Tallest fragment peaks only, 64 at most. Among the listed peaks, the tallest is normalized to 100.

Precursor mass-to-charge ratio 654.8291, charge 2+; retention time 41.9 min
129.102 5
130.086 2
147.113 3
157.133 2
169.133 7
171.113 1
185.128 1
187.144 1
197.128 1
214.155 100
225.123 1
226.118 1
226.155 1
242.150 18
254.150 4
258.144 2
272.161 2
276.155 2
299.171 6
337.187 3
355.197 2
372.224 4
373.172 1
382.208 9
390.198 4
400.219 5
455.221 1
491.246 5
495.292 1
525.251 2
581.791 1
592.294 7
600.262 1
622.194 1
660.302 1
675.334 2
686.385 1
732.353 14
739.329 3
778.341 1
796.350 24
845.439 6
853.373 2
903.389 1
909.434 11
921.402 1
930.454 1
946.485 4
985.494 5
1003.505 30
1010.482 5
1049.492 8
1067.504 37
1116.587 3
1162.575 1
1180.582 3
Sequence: [+57.0215]-ALGTLGM[+15.9949]TTNEK [75%]
Peak annotations:
  147.113 y1
  276.155 y2
  390.198 y3
  491.246 y4
  592.294 y5
  739.329 y6
  796.350 y7
  909.434 y8
  455.221 y8²⁺
  1010.482 y9
  1067.504 y10
  1180.582 y11
  242.150 b2
  299.171 b3
  400.219 b4
  129.102 y1-H2O
  130.086 y1-NH3
  258.144 y2-H2O
  373.172 y3-NH3
  675.334 y6-CH4SO
  732.353 y7-CH4SO
  778.341 y7-H2O
  845.439 y8-CH4SO
  946.485 y9-CH4SO
  1003.505 y10-CH4SO
  1049.492 y10-H2O
  525.251 y10-H2O²⁺
  1116.587 y11-CH4SO
  1162.575 y11-H2O
  581.791 y11-H2O²⁺
  382.208 b4-H2O
  495.292 b5-H2O
  214.155 a2
  372.224 a4
  171.113 internal-LG
  254.150 internal-LGT-H2O
  272.161 internal-LGT

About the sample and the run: Enzyme: trypsin. Run on Orbitrap Exploris 480, fragmented with HCD.